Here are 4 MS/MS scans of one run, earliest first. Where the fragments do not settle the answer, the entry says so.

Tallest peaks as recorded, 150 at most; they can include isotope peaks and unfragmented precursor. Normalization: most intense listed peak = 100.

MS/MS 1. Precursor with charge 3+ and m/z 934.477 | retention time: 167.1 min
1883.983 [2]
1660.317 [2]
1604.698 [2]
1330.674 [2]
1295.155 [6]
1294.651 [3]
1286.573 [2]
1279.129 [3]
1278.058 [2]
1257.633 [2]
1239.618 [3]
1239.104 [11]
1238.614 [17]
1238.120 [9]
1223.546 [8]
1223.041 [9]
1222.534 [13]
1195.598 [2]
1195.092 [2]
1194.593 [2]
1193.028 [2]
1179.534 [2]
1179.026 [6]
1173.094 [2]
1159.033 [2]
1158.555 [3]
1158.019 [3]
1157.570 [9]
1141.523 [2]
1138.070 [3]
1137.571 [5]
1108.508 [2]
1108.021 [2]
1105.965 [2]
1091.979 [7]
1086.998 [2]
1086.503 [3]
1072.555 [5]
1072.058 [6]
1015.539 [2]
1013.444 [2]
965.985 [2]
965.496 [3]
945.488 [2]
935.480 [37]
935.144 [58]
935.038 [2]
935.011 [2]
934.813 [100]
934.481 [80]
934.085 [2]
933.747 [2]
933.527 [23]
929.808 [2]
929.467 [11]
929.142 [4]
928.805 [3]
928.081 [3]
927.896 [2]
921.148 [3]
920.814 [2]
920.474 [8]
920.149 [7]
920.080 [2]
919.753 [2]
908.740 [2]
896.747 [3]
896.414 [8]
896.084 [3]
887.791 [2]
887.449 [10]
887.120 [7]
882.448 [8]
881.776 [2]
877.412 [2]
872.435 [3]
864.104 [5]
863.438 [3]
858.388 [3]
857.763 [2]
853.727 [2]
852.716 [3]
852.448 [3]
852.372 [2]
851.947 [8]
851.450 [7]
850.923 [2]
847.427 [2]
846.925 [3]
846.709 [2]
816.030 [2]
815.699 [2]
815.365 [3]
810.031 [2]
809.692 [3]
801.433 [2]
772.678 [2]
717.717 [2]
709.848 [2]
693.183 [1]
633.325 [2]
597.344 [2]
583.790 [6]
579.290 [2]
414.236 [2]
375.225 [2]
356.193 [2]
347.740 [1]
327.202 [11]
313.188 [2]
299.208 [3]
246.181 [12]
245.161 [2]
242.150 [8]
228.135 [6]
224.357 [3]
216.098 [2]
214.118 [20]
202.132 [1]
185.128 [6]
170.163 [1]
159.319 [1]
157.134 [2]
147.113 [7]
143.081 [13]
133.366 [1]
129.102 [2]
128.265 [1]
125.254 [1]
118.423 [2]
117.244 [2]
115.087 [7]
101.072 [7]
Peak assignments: 147.11 -> y(1); 246.18 -> y(2); 375.23 -> y(3); 945.49 -> y(8); 1157.57 -> y(10); 579.29 -> y(10) 2+; 851.45 -> y(14) 2+; 965.50 -> y(16) 2+; 1072.06 -> y(18) 2+; 1137.57 -> y(19) 2+; 1194.59 -> y(20) 2+; 1238.12 -> y(21) 2+; 1294.65 -> y(22) 2+; 863.44 -> y(22) 3+; 887.12 -> y(23) 3+; 143.08 -> b(1); 214.12 -> b(2); 327.20 -> b(3); 414.24 -> b(4); 872.44 -> b(8); 1108.02 -> b(19) 2+; 129.10 -> y(1)-H2O; 1238.61 -> b(11)-H2O; 115.09 -> a(1); 299.21 -> a(3); 928.81 -> parent-NH3 3+; 934.48 -> parent 3+; 851.95 -> y(14) 2+ isotope; 852.45 -> y(14) 2+ 2nd isotope; 887.45 -> y(23) 3+ isotope; 887.79 -> y(23) 3+ 2nd isotope; 929.14 -> parent-NH3 3+ isotope; 934.81 -> parent 3+ isotope; 935.14 -> parent 3+ 2nd isotope; 935.48 -> parent 3+ 3rd isotope; 1072.56 -> y(18) 2+ isotope; 1138.07 -> y(19) 2+ isotope; 1195.09 -> y(20) 2+ isotope; 1195.60 -> y(20) 2+ 2nd isotope; 1239.62 -> b(11)-H2O isotope; 1295.16 -> y(22) 2+ isotope
Proposed peptides:
* (carb)-VALSNMNVIDRKPYPDDENLVEVK (99%)
Modifications: carbamylation on the N-terminus
Elemental formula: C121H197N33O41S
Calculated mass: 2800.4065 Da

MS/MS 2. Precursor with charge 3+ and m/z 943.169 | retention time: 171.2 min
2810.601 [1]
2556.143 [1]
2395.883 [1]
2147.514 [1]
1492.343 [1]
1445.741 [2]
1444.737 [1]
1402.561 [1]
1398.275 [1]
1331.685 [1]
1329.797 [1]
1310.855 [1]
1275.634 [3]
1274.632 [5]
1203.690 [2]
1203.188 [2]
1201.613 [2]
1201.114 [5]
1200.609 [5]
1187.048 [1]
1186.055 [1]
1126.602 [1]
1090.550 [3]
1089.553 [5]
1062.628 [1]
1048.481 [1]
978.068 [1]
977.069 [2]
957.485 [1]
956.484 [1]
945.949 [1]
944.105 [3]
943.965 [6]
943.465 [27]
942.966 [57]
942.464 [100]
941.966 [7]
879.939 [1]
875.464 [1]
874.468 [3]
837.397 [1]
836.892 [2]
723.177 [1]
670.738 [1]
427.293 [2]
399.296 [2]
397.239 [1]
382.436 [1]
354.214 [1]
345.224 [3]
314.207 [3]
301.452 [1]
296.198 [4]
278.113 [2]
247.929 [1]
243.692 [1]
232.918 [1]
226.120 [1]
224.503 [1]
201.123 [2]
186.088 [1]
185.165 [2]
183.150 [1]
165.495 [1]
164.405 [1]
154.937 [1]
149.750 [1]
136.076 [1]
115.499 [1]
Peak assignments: 345.22 -> y(3); 874.47 -> y(8); 1089.55 -> y(10); 1274.63 -> y(12); 1444.74 -> y(14); 1200.61 -> y(22) 2+; 201.12 -> b(2); 314.21 -> b(3); 427.29 -> b(4); 296.20 -> b(3)-H2O; 399.30 -> a(4); 186.09 -> GQ internal; 226.12 -> PQ internal; 278.11 -> YN internal; 354.21 -> PQK internal; 136.08 -> imm Y; 875.46 -> y(8) isotope; 1090.55 -> y(10) isotope; 1201.11 -> y(22) 2+ isotope; 1201.61 -> y(22) 2+ 2nd isotope; 1275.63 -> y(12) isotope; 1445.74 -> y(14) isotope
Proposed peptides:
* ISILPQKPYNDIGIGQSQDDSIVGLR isolated at M+1 (85%)
Modifications: none
Elemental formula: C124H204N34O41
Calculated mass: 2825.4923 Da

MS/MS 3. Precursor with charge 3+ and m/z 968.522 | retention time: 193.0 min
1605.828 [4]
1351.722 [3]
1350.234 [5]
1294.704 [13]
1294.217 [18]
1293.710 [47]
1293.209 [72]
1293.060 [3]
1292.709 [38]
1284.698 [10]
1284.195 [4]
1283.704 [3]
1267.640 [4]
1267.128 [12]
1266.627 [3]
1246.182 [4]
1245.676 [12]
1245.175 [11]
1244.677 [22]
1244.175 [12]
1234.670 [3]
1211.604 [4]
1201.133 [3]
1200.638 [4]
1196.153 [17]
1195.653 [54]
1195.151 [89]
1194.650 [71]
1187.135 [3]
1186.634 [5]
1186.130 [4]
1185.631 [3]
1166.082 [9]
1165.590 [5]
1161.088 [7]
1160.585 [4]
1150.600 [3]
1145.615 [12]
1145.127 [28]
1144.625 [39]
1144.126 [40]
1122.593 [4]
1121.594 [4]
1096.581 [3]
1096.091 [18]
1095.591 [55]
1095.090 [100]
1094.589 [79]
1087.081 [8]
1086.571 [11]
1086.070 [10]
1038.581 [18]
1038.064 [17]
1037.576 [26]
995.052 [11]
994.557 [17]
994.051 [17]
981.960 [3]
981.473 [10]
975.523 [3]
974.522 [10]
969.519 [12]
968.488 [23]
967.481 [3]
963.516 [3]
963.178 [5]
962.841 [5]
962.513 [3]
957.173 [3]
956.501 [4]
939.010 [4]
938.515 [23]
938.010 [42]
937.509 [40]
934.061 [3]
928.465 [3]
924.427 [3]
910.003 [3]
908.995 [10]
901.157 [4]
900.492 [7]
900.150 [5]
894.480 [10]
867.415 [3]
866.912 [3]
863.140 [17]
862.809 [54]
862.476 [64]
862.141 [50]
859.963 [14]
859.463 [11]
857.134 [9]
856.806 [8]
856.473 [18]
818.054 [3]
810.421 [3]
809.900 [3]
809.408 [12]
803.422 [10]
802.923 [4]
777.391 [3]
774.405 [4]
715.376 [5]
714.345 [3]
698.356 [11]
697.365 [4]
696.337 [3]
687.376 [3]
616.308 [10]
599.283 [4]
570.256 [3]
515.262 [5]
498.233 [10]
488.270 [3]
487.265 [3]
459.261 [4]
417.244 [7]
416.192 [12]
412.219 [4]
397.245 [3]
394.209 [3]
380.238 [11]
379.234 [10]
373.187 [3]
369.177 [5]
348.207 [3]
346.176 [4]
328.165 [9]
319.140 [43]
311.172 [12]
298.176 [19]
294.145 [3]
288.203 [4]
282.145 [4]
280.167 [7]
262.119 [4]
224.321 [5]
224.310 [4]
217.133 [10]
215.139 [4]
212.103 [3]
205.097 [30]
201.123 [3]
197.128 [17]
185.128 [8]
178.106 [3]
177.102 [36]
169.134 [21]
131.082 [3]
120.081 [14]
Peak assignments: 288.20 -> y(2); 417.24 -> y(3); 774.41 -> y(6); 974.52 -> y(8); 1121.59 -> y(9); 1234.67 -> y(10); 802.92 -> y(14) 2+; 859.46 -> y(15) 2+; 909.00 -> y(16) 2+; 937.51 -> y(17) 2+; 994.05 -> y(18) 2+; 1037.58 -> y(19) 2+; 1094.59 -> y(20) 2+; 1144.13 -> y(21) 2+; 1194.65 -> y(22) 2+; 1244.18 -> y(23) 2+; 1292.71 -> y(24) 2+; 862.14 -> y(24) 3+; 900.15 -> y(25) 3+; 205.10 -> b(2); 319.14 -> b(3); 416.19 -> b(4); 515.26 -> b(5); 616.31 -> b(6); 715.38 -> b(7); 1185.63 -> b(12); 1086.07 -> y(20)-NH3 2+; 1283.70 -> y(24)-H2O 2+; 498.23 -> b(5)-NH3; 599.28 -> b(6)-NH3; 697.37 -> b(7)-H2O; 698.36 -> b(7)-NH3; 177.10 -> a(2); 487.27 -> a(5); 169.13 -> PV-CO internal; 197.13 -> PV internal; 201.12 -> VT internal; 212.10 -> NP internal; 262.12 -> FN internal; 280.17 -> PVT-H2O internal; 298.18 -> PVT internal; 311.17 -> NPV internal; 397.25 -> PVTV internal; 412.22 -> NPVT internal; 120.08 -> imm F; 178.11 -> a(2) isotope; 803.42 -> y(14) 2+ isotope; 859.96 -> y(15) 2+ isotope; 862.48 -> y(24) 3+ isotope; 862.81 -> y(24) 3+ 2nd isotope; 863.14 -> y(24) 3+ 3rd isotope; 900.49 -> y(25) 3+ isotope; 938.01 -> y(17) 2+ isotope; 938.52 -> y(17) 2+ 2nd isotope; 939.01 -> y(17) 2+ 3rd isotope; 975.52 -> y(8) isotope; 994.56 -> y(18) 2+ isotope; 995.05 -> y(18) 2+ 2nd isotope; 1086.57 -> y(20)-NH3 2+ isotope; 1087.08 -> y(20)-NH3 2+ 2nd isotope; 1095.09 -> y(20) 2+ isotope; 1095.59 -> y(20) 2+ 2nd isotope; 1096.09 -> y(20) 2+ 3rd isotope; 1122.59 -> y(9) isotope; 1144.63 -> y(21) 2+ isotope; 1145.13 -> y(21) 2+ 2nd isotope; 1186.63 -> b(12) isotope; 1195.15 -> y(22) 2+ isotope; 1195.65 -> y(22) 2+ 2nd isotope; 1196.15 -> y(22) 2+ 3rd isotope; 1244.68 -> y(23) 2+ isotope; 1245.18 -> y(23) 2+ 2nd isotope; 1245.68 -> y(23) 2+ 3rd isotope; 1284.20 -> y(24)-H2O 2+ isotope; 1284.70 -> y(24)-H2O 2+ 2nd isotope; 1293.21 -> y(24) 2+ isotope; 1293.71 -> y(24) 2+ 2nd isotope; 1294.22 -> y(24) 2+ 3rd isotope
Proposed peptides:
* GFNPVTVNSLGVLNGAQLFSLNKDELR isolated at M+1 (90%)
Modifications: none
Elemental formula: C129H208N36O40
Calculated mass: 2901.5349 Da

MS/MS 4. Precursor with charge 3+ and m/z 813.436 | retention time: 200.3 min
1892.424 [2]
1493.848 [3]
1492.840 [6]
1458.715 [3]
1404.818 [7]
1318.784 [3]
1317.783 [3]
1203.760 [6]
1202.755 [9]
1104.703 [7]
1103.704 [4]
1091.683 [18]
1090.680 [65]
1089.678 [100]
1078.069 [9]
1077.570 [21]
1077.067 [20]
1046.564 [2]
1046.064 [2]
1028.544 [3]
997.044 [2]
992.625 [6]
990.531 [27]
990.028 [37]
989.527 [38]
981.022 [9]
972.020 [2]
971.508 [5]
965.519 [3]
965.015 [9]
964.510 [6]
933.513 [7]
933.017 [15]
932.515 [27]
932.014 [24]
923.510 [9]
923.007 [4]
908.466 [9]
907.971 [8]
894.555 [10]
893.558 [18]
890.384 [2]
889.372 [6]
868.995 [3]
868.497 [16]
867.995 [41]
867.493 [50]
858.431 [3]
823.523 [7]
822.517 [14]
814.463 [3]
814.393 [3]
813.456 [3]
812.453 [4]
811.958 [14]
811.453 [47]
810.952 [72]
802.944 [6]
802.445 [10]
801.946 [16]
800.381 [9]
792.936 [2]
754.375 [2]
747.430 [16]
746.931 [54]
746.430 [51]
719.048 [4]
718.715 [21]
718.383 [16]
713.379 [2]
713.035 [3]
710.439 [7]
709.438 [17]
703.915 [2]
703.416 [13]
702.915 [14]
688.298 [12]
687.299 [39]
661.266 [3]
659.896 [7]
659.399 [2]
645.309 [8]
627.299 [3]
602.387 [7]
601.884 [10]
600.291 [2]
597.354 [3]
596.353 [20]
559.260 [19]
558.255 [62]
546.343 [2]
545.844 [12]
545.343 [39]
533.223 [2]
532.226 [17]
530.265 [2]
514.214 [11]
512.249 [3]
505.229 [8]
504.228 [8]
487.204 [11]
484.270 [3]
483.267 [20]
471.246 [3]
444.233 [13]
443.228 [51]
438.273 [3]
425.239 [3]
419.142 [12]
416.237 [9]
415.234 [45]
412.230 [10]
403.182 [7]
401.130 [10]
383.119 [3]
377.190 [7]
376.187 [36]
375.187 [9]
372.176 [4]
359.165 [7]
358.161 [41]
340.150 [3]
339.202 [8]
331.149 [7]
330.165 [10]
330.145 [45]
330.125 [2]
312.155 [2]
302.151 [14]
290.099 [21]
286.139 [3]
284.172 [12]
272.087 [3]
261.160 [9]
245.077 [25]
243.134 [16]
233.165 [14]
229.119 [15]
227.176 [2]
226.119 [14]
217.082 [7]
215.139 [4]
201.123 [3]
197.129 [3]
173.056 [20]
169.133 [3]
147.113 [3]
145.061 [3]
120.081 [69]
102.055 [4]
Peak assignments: 147.11 -> y(1); 284.17 -> y(2); 412.23 -> y(3); 483.27 -> y(4); 596.35 -> y(5); 709.44 -> y(6); 822.52 -> y(7); 893.56 -> y(8); 992.63 -> y(9); 1089.68 -> y(10); 545.34 -> y(10) 2+; 1202.76 -> y(11); 601.88 -> y(11) 2+; 1317.78 -> y(12); 659.40 -> y(12) 2+; 1404.82 -> y(13); 702.92 -> y(13) 2+; 746.43 -> y(14) 2+; 810.95 -> y(15) 2+; 867.49 -> y(16) 2+; 932.01 -> y(17) 2+; 989.53 -> y(18) 2+; 1046.06 -> y(19) 2+; 801.95 -> y(15)-H2O 2+; 923.01 -> y(17)-H2O 2+; 923.51 -> y(17)-NH3 2+; 981.02 -> y(18)-NH3 2+; 330.15 -> b(3)-H2O; 443.23 -> b(4)-H2O; 558.26 -> b(5)-H2O; 687.30 -> b(6)-H2O; 800.38 -> b(7)-H2O; 102.06 -> a(1); 169.13 -> PV-CO internal; 197.13 -> PV internal; 201.12 -> LD-CO internal; 215.14 -> EL-CO internal; 217.08 -> ES internal; 227.18 -> LL internal; 229.12 -> LD internal; 233.17 -> FL-CO internal; 243.13 -> EL internal; 245.08 -> DE internal; 261.16 -> FL internal; 272.09 -> SSD-H2O internal; 290.10 -> SSD internal; 312.16 -> LES-H2O internal; 330.17 -> LES internal; 340.15 -> LDE-H2O internal; 358.16 -> LDE internal; 372.18 -> ELE internal; 376.19 -> FLD internal; 403.18 -> SSDL internal; 419.14 -> ESSD internal; 425.24 -> DLPV internal; 471.25 -> LDEL internal; 487.20 -> DELE internal; 505.23 -> FLDE internal; 120.08 -> imm F; 331.15 -> b(3)-H2O isotope; 359.17 -> LDE internal isotope; 377.19 -> FLD internal isotope; 444.23 -> b(4)-H2O isotope; 484.27 -> y(4) isotope; 545.84 -> y(10) 2+ isotope; 546.34 -> y(10) 2+ 2nd isotope; 559.26 -> b(5)-H2O isotope; 597.35 -> y(5) isotope; 602.39 -> y(11) 2+ isotope; 688.30 -> b(6)-H2O isotope; 703.42 -> y(13) 2+ isotope; 703.92 -> y(13) 2+ 2nd isotope; 710.44 -> y(6) isotope; 746.93 -> y(14) 2+ isotope; 747.43 -> y(14) 2+ 2nd isotope; 802.45 -> y(15)-H2O 2+ isotope; 802.94 -> y(15)-H2O 2+ 2nd isotope; 811.45 -> y(15) 2+ isotope; 811.96 -> y(15) 2+ 2nd isotope; 812.45 -> y(15) 2+ 3rd isotope; 823.52 -> y(7) isotope; 868.00 -> y(16) 2+ isotope; 868.50 -> y(16) 2+ 2nd isotope; 869.00 -> y(16) 2+ 3rd isotope; 894.56 -> y(8) isotope; 932.52 -> y(17) 2+ isotope; 933.02 -> y(17) 2+ 2nd isotope; 933.51 -> y(17) 2+ 3rd isotope; 990.03 -> y(18) 2+ isotope; 990.53 -> y(18) 2+ 2nd isotope; 1046.56 -> y(19) 2+ isotope; 1090.68 -> y(10) isotope; 1091.68 -> y(10) 2nd isotope; 1203.76 -> y(11) isotope; 1318.78 -> y(12) isotope
Proposed peptides:
* Q(deam)AFLDELESSDLPVALLLAQHK (55%)
* QAFLDELESSDLPVALLLAQHK isolated at M+1 (45%)

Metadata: Origin (species): Homo sapiens. Conditions of this sample: material: cells; strain: 143B.TK- and its rho0 derivative (mixed); method: SILAC labelling, Q Exactive; silac mix: rho0 cells versus parental 143B.TK- cells. Protease: trypsin. These are HCD spectra.